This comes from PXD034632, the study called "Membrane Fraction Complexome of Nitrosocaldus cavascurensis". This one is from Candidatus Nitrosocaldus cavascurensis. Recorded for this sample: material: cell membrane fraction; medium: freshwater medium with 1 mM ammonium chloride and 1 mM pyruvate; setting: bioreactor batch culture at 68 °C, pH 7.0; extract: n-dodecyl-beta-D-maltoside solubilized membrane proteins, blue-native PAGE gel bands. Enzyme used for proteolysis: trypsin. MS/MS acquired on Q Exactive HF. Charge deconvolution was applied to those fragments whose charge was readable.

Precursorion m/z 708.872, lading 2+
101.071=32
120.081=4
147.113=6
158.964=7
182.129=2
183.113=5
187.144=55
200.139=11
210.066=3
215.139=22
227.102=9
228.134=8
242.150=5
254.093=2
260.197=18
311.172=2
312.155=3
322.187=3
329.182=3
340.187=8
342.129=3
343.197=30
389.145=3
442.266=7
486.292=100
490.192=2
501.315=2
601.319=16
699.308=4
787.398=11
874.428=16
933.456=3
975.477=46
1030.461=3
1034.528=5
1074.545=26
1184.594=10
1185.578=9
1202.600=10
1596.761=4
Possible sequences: {"TLQVTSWDPEIK": "99%"}
Calculated monoisotopic mass: 1415.7296 Da; Share of listed intensity explained: 90%; Protein: Putative Surface associated S-layer protein (NCAV_0187, A0A2K5AP30); Protein positions: 995-1006; Order not fixed by the main ion series: T1-L2, P9-E10
Annotation:
147.113 → y1
260.197 → y2
486.292 → y4
601.319 → y5
787.398 → y6
874.428 → y7
975.477 → y8
1074.545 → y9
1202.600 → y10
215.139 → b2
343.197 → b3
442.266 → b4
1184.594 → y10-H2O
1185.578 → y10-NH3
187.144 → a2
200.139 → QV-CO internal
227.102 → PE internal
228.134 → QV internal
242.150 → LQ internal
311.172 → QVT-H2O internal
329.182 → QVT internal
340.187 → PEI internal
342.129 → DPE internal
389.145 → SWD internal
490.192 → TSWD internal
101.071 → immonium Q